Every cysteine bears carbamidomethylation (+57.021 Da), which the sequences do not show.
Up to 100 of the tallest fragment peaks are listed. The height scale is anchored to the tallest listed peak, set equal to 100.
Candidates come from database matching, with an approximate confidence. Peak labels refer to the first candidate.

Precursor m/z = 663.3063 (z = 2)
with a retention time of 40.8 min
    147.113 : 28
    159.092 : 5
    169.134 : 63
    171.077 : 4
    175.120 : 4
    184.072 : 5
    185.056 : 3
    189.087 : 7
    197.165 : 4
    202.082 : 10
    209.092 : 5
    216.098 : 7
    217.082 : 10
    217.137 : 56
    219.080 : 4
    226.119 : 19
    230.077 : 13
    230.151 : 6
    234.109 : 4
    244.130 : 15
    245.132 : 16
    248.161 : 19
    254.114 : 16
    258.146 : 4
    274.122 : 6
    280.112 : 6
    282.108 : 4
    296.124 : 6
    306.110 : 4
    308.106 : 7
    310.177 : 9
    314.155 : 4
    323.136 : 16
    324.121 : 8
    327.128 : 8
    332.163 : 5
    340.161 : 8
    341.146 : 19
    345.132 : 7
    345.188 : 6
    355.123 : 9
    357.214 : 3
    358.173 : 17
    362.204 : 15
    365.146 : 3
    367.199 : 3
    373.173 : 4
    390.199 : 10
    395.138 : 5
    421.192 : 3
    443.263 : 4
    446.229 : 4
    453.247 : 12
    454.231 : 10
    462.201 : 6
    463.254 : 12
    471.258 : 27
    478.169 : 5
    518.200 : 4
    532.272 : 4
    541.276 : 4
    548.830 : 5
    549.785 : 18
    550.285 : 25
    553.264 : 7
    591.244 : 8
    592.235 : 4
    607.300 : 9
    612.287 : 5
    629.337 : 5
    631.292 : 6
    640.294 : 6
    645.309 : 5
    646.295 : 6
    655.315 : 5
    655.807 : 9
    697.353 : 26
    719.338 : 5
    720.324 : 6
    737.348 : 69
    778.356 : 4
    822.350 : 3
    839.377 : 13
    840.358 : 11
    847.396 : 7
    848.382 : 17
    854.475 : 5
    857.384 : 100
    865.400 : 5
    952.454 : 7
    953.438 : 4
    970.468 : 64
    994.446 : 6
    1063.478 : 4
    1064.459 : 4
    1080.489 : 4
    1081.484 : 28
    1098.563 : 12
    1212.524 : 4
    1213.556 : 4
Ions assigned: 147.113 -> y1 +K, 390.199 -> y3 +NE, 553.264 -> y4 +Y, 640.294 -> y5 +S, 737.348 -> y6 +P, 865.400 -> y7 +Q, 994.446 -> y8 +E, 1081.484 -> y9 +S, 1212.524 -> y10 +M, 245.132 -> b2 +LM, 332.163 -> b3 +S, 258.146 -> y2-H2O, 373.173 -> y3-NH3, 719.338 -> y6-H2O, 720.324 -> y6-NH3, 847.396 -> y7-H2O, 848.382 -> y7-NH3, 1063.478 -> y9-H2O, 1064.459 -> y9-NH3, 314.155 -> b3-H2O, 217.137 -> a2, 365.146 -> int SYN, 462.201 -> int PSYN, 591.244 -> int PSYNE
Putative IDs:
#1 LMSEQPSYNEK (almost certain)
Modifications: none; Monoisotopic mass: 1324.5969 Da; Intensity explained: 27%; Backbone bonds with an ion: 9 of 10; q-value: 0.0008; Protein match: Egg-specific protein (693022, Q17219); Residues: 337-347; Taxon: Bombyx mori; Order not fixed by the main ion series: N9-E10

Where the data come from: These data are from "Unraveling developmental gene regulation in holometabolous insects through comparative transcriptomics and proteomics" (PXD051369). This one is from Bombyx mori. Conditions of this sample: material: whole animal; time: egg, freshly laid (white); stage: egg. The digesting enzyme was trypsin. The instrument was Orbitrap Exploris 480, and the fragmentation method was HCD.